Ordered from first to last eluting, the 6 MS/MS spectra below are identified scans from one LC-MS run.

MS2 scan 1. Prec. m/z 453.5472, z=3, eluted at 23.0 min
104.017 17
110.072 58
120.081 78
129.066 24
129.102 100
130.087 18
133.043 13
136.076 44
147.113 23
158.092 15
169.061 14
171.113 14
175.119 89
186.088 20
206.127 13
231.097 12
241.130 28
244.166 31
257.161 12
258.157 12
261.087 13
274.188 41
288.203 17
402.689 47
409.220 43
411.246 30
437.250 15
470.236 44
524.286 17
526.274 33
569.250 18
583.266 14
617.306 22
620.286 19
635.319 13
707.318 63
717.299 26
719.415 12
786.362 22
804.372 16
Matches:
- NPM(+15.99)NFNVDHVR (confidence 0.90)
Assigned peaks:
m/z 110.072: imm H
m/z 120.081: imm F
m/z 158.092: y_1-NH3
m/z 175.119: y_1
m/z 206.127: y_3(2+)
m/z 257.161: y_2-NH3
m/z 274.188: y_2
m/z 411.246: y_3
m/z 526.274: y_4

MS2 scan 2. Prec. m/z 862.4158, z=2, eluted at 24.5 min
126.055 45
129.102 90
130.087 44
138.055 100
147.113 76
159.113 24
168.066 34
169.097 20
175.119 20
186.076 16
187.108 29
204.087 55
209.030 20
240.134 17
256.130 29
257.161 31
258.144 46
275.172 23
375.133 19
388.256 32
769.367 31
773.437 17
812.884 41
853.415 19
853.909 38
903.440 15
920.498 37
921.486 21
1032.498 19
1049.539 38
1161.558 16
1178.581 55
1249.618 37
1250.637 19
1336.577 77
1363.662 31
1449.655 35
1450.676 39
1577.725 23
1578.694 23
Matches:
- VSSSNAEEFRNDLQK (confidence 0.99)
Assigned peaks:
m/z 129.102: y_1-H2O
m/z 130.087: y_1-NH3
m/z 147.113: y_1
m/z 159.113: a_2
m/z 169.097: b_2-H2O
m/z 187.108: b_2
m/z 256.130: b_3-H2O
m/z 257.161: y_2-H2O
m/z 258.144: y_2-NH3
m/z 275.172: y_2
m/z 388.256: y_3
m/z 769.367: y_13(2+)
m/z 812.884: y_14(2+)
m/z 853.415: prec-H2O(2+)
m/z 853.909: prec-NH3(2+)
m/z 920.498: y_7
m/z 1049.539: y_8
m/z 1161.558: y_9-NH3
m/z 1178.581: y_9
m/z 1249.618: y_10
m/z 1336.577: b_12
m/z 1363.662: y_11
m/z 1449.655: b_13
m/z 1577.725: b_14

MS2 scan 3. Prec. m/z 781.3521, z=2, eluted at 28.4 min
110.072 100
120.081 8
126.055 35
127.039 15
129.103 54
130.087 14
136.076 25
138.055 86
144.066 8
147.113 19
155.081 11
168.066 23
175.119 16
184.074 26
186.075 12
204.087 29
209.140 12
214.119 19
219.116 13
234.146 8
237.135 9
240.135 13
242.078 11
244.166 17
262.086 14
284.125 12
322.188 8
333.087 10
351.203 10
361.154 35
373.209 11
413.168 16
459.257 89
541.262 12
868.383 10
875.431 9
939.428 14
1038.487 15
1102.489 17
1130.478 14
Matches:
- VNM(+15.99)VYAFM(+15.99)DPGASK (confidence 0.99)
Assigned peaks:
m/z 120.081: imm F
m/z 129.103: y_1-H2O
m/z 130.087: y_1-NH3
m/z 136.076: imm Y
m/z 147.113: y_1
m/z 214.119: b_2
m/z 234.146: y_2
m/z 361.154: b_3
m/z 459.257: y_5
m/z 868.383: y_8
m/z 875.431: y_9-CH4SO
m/z 939.428: y_9
m/z 1038.487: y_10-CH4SO
m/z 1102.489: y_10

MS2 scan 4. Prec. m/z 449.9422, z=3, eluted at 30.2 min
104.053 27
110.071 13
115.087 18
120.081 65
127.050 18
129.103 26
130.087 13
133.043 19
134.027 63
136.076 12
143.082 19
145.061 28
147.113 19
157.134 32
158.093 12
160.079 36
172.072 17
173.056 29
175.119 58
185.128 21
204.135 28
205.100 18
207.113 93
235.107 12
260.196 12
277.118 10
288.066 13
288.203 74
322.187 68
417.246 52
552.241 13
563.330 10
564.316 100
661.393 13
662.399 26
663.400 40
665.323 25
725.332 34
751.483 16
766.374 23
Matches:
- IAAANGVAHILIGK (confidence 0.90)
Assigned peaks:
m/z 110.071: imm H
m/z 129.103: y_1-H2O
m/z 130.087: y_1-NH3
m/z 147.113: y_1
m/z 157.134: a_2
m/z 185.128: b_2
m/z 204.135: y_2
m/z 751.483: y_7

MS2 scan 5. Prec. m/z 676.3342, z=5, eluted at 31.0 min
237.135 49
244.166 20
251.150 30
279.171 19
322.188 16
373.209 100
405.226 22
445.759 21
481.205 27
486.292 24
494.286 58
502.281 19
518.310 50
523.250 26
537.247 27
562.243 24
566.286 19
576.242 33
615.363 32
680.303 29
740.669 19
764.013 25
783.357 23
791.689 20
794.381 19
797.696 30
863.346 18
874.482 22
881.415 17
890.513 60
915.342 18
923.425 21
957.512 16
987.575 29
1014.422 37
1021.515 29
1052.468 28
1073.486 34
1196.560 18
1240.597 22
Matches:
- HVEDHC(+57.02)HVHPDADGYRPPVATPPGIHIPEK (confidence 0.90)
Assigned peaks:
m/z 237.135: b_2
m/z 251.150: int(IH)
m/z 373.209: y_3
m/z 405.226: int(PGIH)
m/z 445.759: y_8(2+)
m/z 481.205: b_4
m/z 486.292: y_4
m/z 494.286: y_9(2+)
m/z 502.281: int(PPGIH)
m/z 518.310: int(PGIHI)
m/z 576.242: b_9(2+)
m/z 615.363: int(PPGIHI)
m/z 764.013: b_20(3+)
m/z 797.696: b_21(3+)
m/z 890.513: y_8
m/z 1014.422: b_8

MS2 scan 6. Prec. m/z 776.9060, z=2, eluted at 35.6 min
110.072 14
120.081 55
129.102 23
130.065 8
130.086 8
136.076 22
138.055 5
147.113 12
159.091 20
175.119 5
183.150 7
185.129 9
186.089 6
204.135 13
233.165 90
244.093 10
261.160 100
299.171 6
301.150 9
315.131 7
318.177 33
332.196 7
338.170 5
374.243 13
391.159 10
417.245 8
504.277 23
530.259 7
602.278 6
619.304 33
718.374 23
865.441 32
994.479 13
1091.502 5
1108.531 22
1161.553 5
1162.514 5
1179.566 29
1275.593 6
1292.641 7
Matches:
- LFIANEFVDSVNGK (confidence 0.99)
Assigned peaks:
m/z 120.081: imm F
m/z 129.102: y_1-H2O
m/z 130.086: y_1-NH3
m/z 147.113: y_1
m/z 185.129: int(IA)
m/z 186.089: int(AN)
m/z 204.135: y_2
m/z 233.165: a_2
m/z 244.093: int(NE)
m/z 261.160: b_2
m/z 299.171: int(IAN)
m/z 301.150: y_3-NH3
m/z 315.131: int(ANE)
m/z 318.177: y_3
m/z 332.196: int(FIA)
m/z 374.243: b_3
m/z 391.159: int(NEF)
m/z 417.245: y_4
m/z 504.277: y_5
m/z 602.278: y_6-NH3
m/z 619.304: y_6
m/z 718.374: y_7
m/z 865.441: y_8
m/z 994.479: y_9
m/z 1091.502: y_10-NH3
m/z 1108.531: y_10
m/z 1161.553: y_11-H2O
m/z 1179.566: y_11
m/z 1292.641: y_12

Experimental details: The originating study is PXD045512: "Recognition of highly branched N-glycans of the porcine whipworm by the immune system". Biological source: Trichuris suis. Peptides were produced with trypsin as the protease. Measurements were performed with Q Exactive as the instrument.